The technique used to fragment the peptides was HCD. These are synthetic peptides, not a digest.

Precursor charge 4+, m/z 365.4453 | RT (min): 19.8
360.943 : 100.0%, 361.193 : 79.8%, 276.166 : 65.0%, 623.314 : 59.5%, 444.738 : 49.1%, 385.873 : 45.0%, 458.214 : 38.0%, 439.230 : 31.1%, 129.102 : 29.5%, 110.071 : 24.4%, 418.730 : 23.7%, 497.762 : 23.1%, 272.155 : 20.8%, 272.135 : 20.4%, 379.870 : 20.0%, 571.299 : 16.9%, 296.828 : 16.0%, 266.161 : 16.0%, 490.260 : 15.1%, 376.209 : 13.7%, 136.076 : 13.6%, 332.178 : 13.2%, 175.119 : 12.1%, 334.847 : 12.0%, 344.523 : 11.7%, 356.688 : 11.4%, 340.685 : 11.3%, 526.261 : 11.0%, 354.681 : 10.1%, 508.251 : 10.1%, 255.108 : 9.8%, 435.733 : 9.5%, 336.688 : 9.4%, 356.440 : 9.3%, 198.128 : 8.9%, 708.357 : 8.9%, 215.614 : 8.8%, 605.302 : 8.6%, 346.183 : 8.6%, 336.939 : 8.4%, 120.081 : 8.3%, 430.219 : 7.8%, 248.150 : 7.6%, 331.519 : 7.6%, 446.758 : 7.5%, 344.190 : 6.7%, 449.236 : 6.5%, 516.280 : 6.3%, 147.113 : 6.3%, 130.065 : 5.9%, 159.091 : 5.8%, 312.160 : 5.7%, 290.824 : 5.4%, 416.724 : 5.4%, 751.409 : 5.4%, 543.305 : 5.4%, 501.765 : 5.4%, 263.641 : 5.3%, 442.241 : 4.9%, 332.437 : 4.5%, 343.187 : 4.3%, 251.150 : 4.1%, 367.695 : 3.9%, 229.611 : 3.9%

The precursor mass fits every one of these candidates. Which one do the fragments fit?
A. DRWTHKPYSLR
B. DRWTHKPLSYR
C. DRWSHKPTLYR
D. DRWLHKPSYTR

Candidate D: DRWLHKPSYTR. Matching b and y ions: 4 for A, 4 for B, 4 for C and 17 for D.

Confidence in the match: 0.99
Peaks accounted for: 110.07 = imm H | 136.08 = imm Y | 159.09 = imm W | 175.12 = y1 | 229.61 = b3 2+ | 251.15 = internal LH | 255.11 = b2-NH3 | 266.16 = internal HK | 272.14 = b2 | 276.17 = y2 | 296.83 = y7 3+ | 312.16 = y5 2+ | 336.69 = y10 4+ | 336.94 = y10 4+ isotope | 343.19 = internal RW | 354.68 = b5 2+ | 360.94 = parent-H2O 4+ | 361.19 = parent-H2O 4+ isotope | 367.70 = y6-NH3 2+ | 376.21 = y6 2+ | 418.73 = b6 2+ | 430.22 = a3 | 435.73 = y7-H2O 2+ | 439.23 = y3 | 444.74 = y7 2+ | 458.21 = b3 | 501.77 = b8-H2O 2+ | 508.25 = y4-H2O | 526.26 = y4 | 543.31 = a4 | 571.30 = b4 | 605.30 = y5-H2O | 623.31 = y5 | 708.36 = b5 | 751.41 = y6